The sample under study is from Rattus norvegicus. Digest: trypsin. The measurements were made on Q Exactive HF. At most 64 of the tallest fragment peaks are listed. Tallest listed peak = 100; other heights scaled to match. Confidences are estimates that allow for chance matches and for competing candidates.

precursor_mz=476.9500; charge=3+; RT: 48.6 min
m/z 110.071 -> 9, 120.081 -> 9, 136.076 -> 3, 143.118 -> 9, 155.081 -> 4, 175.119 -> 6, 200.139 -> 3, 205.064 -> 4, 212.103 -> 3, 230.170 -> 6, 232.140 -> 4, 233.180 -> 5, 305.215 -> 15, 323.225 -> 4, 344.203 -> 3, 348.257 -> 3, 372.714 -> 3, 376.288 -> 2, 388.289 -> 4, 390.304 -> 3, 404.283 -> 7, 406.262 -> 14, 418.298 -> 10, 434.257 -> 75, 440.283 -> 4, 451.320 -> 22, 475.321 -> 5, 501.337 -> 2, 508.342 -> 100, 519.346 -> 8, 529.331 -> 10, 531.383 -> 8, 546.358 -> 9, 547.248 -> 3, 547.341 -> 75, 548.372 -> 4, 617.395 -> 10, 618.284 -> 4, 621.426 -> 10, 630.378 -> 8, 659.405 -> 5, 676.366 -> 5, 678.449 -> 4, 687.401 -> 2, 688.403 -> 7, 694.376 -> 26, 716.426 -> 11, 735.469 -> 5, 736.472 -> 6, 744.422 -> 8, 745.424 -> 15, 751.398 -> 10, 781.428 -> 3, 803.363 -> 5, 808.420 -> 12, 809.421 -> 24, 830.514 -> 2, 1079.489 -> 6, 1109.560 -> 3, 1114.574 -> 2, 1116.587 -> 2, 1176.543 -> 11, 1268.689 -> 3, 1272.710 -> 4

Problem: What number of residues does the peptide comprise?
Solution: The peptide is 8 residues long.

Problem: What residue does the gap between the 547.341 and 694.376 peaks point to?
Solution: Measured gap 147.035 versus residue mass 147.035: a match to methionine (M) with oxidation.

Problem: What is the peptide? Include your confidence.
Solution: (+304.21)-ELM(+15.99)GGIGK(+304.21)
Conf.: 0.99

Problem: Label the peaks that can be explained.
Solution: y1 (451.320) | y2 (508.342) | y3 (621.426) | y4 (678.449) | y5 (735.469) | b1 (434.257) | b2 (547.341) | b3 (694.376) | b4 (751.398) | b5 (808.420) | b2-H2O (529.331) | b3-CH4SO (630.378) | b3-H2O (676.366) | b4-CH4SO (687.401) | b5-CH4SO (744.422) | a1 (406.262) | a2 (519.346) | internal M(+15.99)G (205.064) | intact tag (305.215)